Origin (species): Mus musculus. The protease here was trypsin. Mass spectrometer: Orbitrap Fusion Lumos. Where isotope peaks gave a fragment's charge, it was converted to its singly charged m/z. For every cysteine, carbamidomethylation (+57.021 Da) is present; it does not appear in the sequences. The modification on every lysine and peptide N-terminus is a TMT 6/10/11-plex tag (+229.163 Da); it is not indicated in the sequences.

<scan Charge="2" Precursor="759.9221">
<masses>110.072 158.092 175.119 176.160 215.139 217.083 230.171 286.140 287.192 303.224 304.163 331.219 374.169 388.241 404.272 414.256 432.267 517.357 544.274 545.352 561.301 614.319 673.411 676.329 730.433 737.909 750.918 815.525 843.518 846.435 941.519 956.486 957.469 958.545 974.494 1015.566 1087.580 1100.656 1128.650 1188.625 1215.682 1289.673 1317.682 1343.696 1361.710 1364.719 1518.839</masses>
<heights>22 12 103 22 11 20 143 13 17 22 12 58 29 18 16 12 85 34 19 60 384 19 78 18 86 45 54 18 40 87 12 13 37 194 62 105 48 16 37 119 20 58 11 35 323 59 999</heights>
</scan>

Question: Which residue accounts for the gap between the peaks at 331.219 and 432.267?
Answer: A residue mass of 101.048, that of threonine (T), matches the observed gap of 101.048.

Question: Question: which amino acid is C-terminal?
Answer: R = arginine.

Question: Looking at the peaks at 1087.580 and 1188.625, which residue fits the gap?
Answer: Subtraction gives 101.045, which matches the residue mass of threonine (T) (101.048).

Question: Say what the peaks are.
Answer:
y1 175.119
y2 304.163
y5 561.301
y6 676.329
y8 846.435
y9 974.494
y10 1087.580
y11 1188.625
b1 331.219
b2 432.267
b3 545.352
b4 673.411
b5 730.433
b6 843.518
b7 958.545
b8 1015.566
b9 1128.650
b10 1215.682
y1-NH3 158.092
y3-NH3 374.169
y5-NH3 544.274
y9-H2O 956.486
y9-NH3 957.469
b2-H2O 414.256
b7-NH3 941.519
a1 303.224
a2 404.272
a3 517.357
a6 815.525
a9 1100.656
precursor-H2O^2 750.918
precursor 1518.839
int. TI 215.139
int. SE 217.083
int. GLD 286.140
whole tag 230.171

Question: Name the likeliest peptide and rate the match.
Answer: {"TTIQGLDGLSER": "99%"}

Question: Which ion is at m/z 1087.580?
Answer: At m/z 1087.580: y10, corresponding to the last 10 residues (IQGLDGLSER), charge 1+.